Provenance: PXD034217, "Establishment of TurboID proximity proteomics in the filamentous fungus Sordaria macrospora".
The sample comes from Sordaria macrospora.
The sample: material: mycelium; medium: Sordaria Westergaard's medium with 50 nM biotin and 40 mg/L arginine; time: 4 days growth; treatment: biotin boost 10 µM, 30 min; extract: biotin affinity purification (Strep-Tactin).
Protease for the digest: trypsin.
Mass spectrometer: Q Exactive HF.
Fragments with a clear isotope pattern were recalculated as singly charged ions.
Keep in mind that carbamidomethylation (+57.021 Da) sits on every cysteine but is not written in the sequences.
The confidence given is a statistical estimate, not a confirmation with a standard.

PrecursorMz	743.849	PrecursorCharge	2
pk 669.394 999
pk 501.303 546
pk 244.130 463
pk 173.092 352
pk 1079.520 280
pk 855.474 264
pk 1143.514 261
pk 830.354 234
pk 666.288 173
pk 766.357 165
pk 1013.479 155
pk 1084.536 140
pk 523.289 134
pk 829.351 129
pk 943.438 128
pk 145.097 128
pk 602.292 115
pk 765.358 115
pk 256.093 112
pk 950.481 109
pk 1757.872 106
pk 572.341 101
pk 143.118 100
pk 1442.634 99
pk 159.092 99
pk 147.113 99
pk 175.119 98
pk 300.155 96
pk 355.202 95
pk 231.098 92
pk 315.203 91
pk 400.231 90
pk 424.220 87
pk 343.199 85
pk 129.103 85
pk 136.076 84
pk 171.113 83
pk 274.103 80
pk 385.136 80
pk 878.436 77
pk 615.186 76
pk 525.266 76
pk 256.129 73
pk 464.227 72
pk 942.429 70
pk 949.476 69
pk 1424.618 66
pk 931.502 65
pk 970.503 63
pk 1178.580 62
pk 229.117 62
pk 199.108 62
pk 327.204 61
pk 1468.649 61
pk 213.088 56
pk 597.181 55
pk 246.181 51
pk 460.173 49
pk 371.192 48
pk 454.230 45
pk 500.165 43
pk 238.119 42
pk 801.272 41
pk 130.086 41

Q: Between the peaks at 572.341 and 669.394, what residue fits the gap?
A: Subtraction gives 97.053, which matches the residue mass of proline (P) (97.053).

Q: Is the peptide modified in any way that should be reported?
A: No reportable modification.

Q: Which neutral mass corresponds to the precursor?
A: A neutral mass of 1485.683 Da follows from (m/z − 1.00728) × 2.

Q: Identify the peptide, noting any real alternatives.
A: GDTENDWPAPSAVK
Reliability: high, 99%
Could also be: none

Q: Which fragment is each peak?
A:
669.394 y7
501.303 y5
855.474 y8
1084.536 y10
523.289 int PAPSAV
256.093 b3-H2O
572.341 y6
159.092 W immonium
147.113 y1
424.220 int PAPSA
129.103 y1-H2O
274.103 b3
385.136 b4-H2O
615.186 b6-NH3
256.129 int APS
970.503 y9
246.181 y2
500.165 b5-NH3
238.119 int APS-H2O
801.272 b7-NH3
130.086 y1-NH3